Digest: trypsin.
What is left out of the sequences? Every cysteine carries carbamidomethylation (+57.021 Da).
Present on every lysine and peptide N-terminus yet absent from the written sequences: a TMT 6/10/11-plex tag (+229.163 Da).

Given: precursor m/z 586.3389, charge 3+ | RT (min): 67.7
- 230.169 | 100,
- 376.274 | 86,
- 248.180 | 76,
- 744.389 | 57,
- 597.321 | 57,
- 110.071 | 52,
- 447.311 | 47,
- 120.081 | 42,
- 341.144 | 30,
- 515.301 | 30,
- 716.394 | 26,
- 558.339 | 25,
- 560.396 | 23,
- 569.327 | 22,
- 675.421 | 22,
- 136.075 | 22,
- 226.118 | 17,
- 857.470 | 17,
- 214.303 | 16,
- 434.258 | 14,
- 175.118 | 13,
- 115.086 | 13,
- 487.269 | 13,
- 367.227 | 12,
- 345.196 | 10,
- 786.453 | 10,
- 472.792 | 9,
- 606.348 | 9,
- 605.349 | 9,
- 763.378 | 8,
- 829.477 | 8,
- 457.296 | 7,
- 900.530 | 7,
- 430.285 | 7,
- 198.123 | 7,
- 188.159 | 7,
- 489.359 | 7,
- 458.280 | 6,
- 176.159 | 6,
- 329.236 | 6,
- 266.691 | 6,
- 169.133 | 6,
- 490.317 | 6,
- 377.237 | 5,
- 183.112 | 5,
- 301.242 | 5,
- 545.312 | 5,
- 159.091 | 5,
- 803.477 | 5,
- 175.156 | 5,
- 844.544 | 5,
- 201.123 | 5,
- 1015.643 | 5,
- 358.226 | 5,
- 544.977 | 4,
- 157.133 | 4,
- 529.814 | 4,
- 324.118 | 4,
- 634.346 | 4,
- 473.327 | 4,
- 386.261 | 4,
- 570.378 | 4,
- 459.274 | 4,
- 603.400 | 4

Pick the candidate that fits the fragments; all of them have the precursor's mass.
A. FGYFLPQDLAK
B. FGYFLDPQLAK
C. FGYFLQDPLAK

Pick A, FGYFLPQDLAK. Matched b and y ions stand at 11 for A, 9 for B and 9 for C.

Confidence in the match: 99%
Ions assigned: y1 +K at 376.274, y2 +A at 447.311, y3 +L at 560.396, y4 +D at 675.421, y5 +Q at 803.477, y6 +P at 900.530, b1 +F at 377.237, b2 +G at 434.258, b3 +Y at 597.321, b4 +F at 744.389, b5 +L at 857.470, y2-NH3 at 430.285, y5-NH3 at 786.453, a3 at 569.327, a4 at 716.394, a5 at 829.477, int PQ-CO at 198.123, int PQ at 226.118, int PQD at 341.144, imm(F) at 120.081, imm(Y) at 136.075, cleaved tag at 230.169